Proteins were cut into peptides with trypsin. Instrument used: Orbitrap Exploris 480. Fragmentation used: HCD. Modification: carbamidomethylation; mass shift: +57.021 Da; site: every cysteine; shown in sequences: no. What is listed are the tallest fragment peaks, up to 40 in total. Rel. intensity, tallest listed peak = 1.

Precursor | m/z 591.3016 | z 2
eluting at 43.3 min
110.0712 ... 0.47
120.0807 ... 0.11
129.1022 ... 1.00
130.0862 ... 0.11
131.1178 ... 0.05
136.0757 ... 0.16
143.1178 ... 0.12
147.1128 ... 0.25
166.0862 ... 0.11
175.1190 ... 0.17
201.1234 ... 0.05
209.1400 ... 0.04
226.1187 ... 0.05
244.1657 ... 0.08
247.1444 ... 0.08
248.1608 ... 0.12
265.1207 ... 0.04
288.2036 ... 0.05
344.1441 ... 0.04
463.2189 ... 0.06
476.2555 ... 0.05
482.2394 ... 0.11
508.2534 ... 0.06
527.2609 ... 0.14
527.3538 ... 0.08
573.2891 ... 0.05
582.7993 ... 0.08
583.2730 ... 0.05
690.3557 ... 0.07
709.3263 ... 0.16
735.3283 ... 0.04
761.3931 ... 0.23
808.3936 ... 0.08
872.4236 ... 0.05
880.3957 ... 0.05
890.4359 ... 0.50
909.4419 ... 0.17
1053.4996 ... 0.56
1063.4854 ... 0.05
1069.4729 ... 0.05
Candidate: KYEAARPEFA (prob. 0.99)
Elemental formula: C54H80N14O16
Monoisotopic mass: 1180.5877 Da
Mass error: +0.8 ppm
Intensity explained: 30%
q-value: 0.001
Termini: one end was not made by the enzyme
Peak labels: 120.0807 Imm-F | 136.0757 Imm-Y | 463.2189 y4 | 690.3557 y6 | 761.3931 y7 | 872.4236 y8-18 | 890.4359 y8 | 1053.4996 y9